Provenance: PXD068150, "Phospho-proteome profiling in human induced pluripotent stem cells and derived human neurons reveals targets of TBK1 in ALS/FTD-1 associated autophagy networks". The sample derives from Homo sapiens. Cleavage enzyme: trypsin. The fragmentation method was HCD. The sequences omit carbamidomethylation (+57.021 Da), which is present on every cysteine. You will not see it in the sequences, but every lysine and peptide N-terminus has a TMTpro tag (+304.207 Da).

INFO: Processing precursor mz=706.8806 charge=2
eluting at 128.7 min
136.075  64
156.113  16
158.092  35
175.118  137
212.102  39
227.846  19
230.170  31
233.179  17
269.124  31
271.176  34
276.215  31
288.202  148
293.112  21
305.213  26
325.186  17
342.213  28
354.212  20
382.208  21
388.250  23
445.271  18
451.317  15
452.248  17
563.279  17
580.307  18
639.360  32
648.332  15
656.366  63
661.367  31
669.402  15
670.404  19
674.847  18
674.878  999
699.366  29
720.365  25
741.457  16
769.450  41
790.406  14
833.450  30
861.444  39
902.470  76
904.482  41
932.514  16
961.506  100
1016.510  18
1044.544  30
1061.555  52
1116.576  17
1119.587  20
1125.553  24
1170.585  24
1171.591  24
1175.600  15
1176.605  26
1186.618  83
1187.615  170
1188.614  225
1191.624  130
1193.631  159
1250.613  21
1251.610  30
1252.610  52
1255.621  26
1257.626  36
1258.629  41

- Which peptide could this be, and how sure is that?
  M[+15.9949]GPNIYELR
ID confidence: very strong, 99%
Could also be: none

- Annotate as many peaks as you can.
  y1 175.12
y2 288.20
y4 580.31
y7 904.48
y8 961.51
b1 452.25
b4 720.37
b5 833.45
b7 1125.55
y1-NH3 158.09
y2-NH3 271.18
y4-NH3 563.28
y6-NH3 790.41
b2-CH4SO 445.27
b4-CH4SO 656.37
b5-CH4SO 769.45
b6-CH4SO 932.51
b7-CH4SO 1061.56
prec-CH4SO++ 674.88
Y immonium 136.08
cleaved tag 305.21

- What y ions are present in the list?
  y1, y2, y4, y7 and y8.

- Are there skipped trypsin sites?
  No missed cleavages.